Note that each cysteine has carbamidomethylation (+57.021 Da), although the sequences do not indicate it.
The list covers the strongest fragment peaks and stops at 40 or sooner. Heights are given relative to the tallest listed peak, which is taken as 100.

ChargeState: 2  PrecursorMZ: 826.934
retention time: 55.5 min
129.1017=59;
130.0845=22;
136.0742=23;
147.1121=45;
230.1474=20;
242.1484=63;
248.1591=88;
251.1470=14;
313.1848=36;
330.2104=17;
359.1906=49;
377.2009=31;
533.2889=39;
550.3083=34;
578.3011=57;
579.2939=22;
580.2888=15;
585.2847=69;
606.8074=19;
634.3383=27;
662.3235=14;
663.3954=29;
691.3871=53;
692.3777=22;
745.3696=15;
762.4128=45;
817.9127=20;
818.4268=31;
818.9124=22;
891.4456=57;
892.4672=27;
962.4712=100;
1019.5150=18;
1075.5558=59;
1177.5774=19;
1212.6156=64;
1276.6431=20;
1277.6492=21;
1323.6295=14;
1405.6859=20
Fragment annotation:
147.1121 y1 +K
248.1591 y2 +T
377.2009 y3 +E
533.2889 y5 +GV
634.3383 y6 +T
891.4456 y8 +EQ
962.4712 y9 +A
1075.5558 y10 +L
1212.6156 y11 +H
606.8074 y11(2+)
242.1484 b3 +AGL
313.1848 b4 +A
578.3011 b6 +QH
691.3871 b7 +L
762.4128 b8 +A
1019.5150 b10 +EQ
1177.5774 b12 +TG
1276.6431 b13 +V
1405.6859 b14 +E
129.1017 y1-18
130.0845 y1-17
230.1474 y2-18
359.1906 y3-18
745.3696 y7-17
1323.6295 y12-17
662.3235 y12-17(2+)
580.2888 b12-18(2+)
550.3083 a6
817.9127 precursor-18(2+)
251.1470 int HL
1277.6492 b13 M+1
Potential peptides:
1) AGLAQHLAEQTGVETK - almost certain, 99%
Modified residues: none | Chemical formula: C70H117N21O25 | Theoretical neutral mass: 1651.8529 Da | Matched intensity: 82% | Observed mass: 1651.853 Da | Order not fixed by the main ion series: A1-L3, E9-Q10

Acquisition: enzyme=trypsin. MS2 spectra: HCD, acquired on Q Exactive Plus.